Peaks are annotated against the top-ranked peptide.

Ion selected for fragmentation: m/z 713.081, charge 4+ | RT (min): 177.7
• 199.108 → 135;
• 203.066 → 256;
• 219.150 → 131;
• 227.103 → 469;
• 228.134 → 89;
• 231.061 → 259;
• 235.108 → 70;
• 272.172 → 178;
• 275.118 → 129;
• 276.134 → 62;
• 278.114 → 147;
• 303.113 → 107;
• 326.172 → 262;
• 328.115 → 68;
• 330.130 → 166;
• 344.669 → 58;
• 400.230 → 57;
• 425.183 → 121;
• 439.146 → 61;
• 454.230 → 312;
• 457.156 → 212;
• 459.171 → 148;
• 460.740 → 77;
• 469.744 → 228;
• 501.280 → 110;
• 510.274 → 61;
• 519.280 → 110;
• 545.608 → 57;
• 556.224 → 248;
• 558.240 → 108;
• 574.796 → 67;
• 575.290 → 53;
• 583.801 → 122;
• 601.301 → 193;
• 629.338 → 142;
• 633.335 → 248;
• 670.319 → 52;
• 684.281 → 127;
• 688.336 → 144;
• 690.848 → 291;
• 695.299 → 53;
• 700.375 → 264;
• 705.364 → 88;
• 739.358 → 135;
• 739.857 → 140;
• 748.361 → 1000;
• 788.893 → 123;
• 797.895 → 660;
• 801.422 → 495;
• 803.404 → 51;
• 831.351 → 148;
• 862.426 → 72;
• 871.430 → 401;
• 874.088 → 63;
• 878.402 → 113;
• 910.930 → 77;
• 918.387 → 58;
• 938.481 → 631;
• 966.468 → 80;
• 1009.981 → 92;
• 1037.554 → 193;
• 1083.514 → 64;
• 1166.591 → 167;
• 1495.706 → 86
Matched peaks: 748.361 is y13++; 797.895 is y14++; 938.481 is y8; 801.422 is y7; 227.103 is internal PE; 871.430 is y15++; 454.230 is internal PEVQ; 690.848 is y12++; 700.375 is y6; 326.172 is internal PEV; 231.061 is b2; 203.066 is a2; 633.335 is y11++; 556.224 is b5; 469.744 is y8++; 457.156 is b4; 1037.554 is y9; 601.301 is internal PEVQF; 272.172 is y2; 1166.591 is y10; 330.130 is internal VDD; 831.351 is b7; 459.171 is internal DDVE; 278.114 is internal SW[+3.9949]; 688.336 is internal PEVQFS; 629.338 is y5; 739.857 is y13-H2O++ isotope; 199.108 is internal PE-CO; 739.358 is y13-H2O++; 684.281 is b6; 788.893 is y14-H2O++; 583.801 is y10++; 425.183 is internal FSW[+3.9949]; 519.280 is y9++; 501.280 is y4; 1009.981 is y17++; 228.134 is internal VQ; 1495.706 is y13; 966.468 is y16++; 460.740 is y8-H2O++; 862.426 is y15-H2O++; 235.108 is internal FS; 328.115 is b3; 574.796 is y10-H2O++; 1083.514 is y18++; 276.134 is internal QF; 510.274 is y9-H2O++; 439.146 is b4-H2O; 918.387 is b8; 400.230 is y3; 575.290 is y10-NH3++
Possible peptides:
* DDPEVQFSW[+3.9949]FVDDVEVHTAQTQPR	good, 90%
Chemical formula: C125H181N33O44; Monoisotopic mass: 2848.2940 Da; Matched intensity: 90%; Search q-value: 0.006; Measured neutral mass: 2848.295 Da; Order taken from the database: P23-R24

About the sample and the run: Taxonomy: Homo sapiens. Conditions of this sample: strain: HEK293T; material: cells (anti-FLAG immunoprecipitate); treatment: empty vector control; time: 48 h after transfection; extract: glycine eluate, trypsin digest. The digest was prepared with trypsin. Fragment spectra were generated by HCD and measured on Q Exactive.